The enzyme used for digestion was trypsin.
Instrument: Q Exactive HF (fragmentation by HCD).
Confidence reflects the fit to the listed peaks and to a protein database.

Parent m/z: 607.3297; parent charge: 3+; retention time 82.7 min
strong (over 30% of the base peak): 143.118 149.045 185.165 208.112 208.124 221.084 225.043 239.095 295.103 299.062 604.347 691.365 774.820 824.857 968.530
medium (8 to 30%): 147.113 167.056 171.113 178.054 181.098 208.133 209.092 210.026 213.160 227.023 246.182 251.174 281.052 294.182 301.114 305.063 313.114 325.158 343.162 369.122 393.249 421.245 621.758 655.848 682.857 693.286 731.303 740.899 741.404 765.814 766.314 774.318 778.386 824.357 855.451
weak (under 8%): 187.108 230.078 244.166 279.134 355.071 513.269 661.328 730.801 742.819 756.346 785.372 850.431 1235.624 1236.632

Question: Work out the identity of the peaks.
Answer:
y1 +K: 147.113
y2 +V: 246.182
y3 +F: 393.249
y5 +PN: 604.347
y6 +H: 741.404
y7 +N: 855.451
y8 +L: 968.530
y11 2+ +NDI: 655.848
y12 2+ +A: 691.365
y13 2+ +V: 740.899
y12-NH3 2+: 682.857
b2-H2O: 209.092
b4-H2O: 421.245

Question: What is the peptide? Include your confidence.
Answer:
* EPLVANDILNHPNFVK (confident, 99%)